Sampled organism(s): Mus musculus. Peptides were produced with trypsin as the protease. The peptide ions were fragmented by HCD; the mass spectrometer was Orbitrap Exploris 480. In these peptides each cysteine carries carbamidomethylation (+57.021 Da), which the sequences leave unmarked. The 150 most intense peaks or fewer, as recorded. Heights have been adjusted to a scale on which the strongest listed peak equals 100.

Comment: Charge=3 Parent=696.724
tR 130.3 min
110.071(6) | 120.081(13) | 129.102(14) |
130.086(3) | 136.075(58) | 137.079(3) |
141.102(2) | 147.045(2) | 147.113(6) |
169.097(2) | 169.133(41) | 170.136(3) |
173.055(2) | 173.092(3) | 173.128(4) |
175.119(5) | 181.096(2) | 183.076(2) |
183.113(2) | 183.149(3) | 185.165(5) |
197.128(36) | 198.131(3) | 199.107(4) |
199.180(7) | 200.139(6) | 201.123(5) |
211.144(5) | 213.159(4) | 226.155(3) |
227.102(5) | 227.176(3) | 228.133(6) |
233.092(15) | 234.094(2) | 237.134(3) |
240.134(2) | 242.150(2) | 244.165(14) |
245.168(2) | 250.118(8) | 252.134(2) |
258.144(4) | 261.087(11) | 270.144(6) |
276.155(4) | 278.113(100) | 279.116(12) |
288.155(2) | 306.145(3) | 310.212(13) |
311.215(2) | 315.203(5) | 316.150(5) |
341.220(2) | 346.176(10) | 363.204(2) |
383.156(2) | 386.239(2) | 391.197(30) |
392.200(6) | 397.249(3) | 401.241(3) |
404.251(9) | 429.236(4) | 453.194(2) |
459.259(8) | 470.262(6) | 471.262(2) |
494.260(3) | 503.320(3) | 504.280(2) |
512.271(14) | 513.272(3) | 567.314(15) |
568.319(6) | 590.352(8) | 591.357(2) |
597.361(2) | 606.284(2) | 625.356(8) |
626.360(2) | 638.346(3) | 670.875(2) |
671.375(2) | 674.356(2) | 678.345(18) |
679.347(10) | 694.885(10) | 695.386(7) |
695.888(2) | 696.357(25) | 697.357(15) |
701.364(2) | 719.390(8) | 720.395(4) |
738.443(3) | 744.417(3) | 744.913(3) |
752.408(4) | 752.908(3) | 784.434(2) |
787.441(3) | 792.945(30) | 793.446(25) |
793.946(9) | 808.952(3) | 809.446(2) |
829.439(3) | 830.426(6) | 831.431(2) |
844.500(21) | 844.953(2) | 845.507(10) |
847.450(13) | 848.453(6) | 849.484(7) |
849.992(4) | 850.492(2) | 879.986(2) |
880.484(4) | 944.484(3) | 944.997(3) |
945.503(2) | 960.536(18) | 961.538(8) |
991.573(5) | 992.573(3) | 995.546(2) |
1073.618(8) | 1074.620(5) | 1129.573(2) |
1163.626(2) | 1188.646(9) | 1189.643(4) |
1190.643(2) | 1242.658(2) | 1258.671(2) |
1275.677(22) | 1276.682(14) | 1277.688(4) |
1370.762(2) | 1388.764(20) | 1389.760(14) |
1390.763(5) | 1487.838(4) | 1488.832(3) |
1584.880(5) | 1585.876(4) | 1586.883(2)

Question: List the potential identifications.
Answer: YNIIPVLSDILQESVKEK
Match probability: 99%

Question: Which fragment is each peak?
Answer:
b2 278.113
imm. Y 136.075
internal PV-CO 169.133
internal PV 197.128
y14 2+ 792.945
b3 391.197
y14 2+ iso1 793.446
y11 1275.677
y12 1388.764
y8 960.536
y12 iso1 1389.760
y11 iso1 1276.682
internal PVLSD 512.271
y1-H2O 129.102
internal IPV 310.212
y7 847.450
b2 iso1 279.116
b2-NH3 261.087
y12 2+ 694.885
y3 404.251
y14 2+ iso2 793.946
y10 1188.646
y6 719.390
y8 iso1 961.538
y5 590.352
y9 1073.618
a2 250.118
internal PVLSDI 625.356
y12 2+ iso1 695.386
internal II-CO 199.180
y15 2+ 849.484
internal NI 228.133
internal NI-CO 200.139
y1 147.113
y7-NH3 830.426
internal DILQ 470.262
b3 iso1 392.200
y7 iso1 848.453
internal LSD 316.150
y12 iso2 1390.763
internal LS 201.123
internal IP 211.144
internal SVK 315.203
internal VL-CO 185.165
y9 iso1 1074.620
y14 1584.880
y10 iso1 1189.643
y15 2+ iso1 849.992
y2 276.155
internal VL 213.159
y14 iso1 1585.876
internal LS-CO 173.128
y6 iso1 720.395
y2-H2O 258.144
y13 1487.838
internal LSDI 429.236
y11 iso2 1277.688
y13 2+ 744.417
internal PV iso1 198.131
imm. Y iso1 137.079
internal PV-CO iso1 170.136
y4 503.320
internal PVLSD iso1 513.272
y13 iso1 1488.832
internal IP-CO 183.149
y11 2+ 638.346
y1-NH3 130.086
y7-H2O 829.439
y13 2+ iso1 744.913
internal II 227.176
internal LQ 242.150
y14-NH3 2+ 784.434
b4 504.280
internal LS-H2O 183.113
y7-NH3 iso1 831.431
internal NII 341.220
a3 363.204
internal PVLSDI iso1 626.360
y10 iso2 1190.643
y5 iso1 591.357
y15 2+ iso2 850.492
y12 2+ iso2 695.888
internal IPV iso1 311.215
y14 iso2 1586.883
y3-H2O 386.239
internal DILQ iso1 471.262
y12-H2O 1370.762

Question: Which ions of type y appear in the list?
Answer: y1, y2, y3, y4, y5, y6, y7, y8, y9, y10, y11, y12, y13, y14 and y15.

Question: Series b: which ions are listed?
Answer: b2, b3 and b4.

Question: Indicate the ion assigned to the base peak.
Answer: m/z 278.113 is b2: the first 2 residues (YN), charge 1+.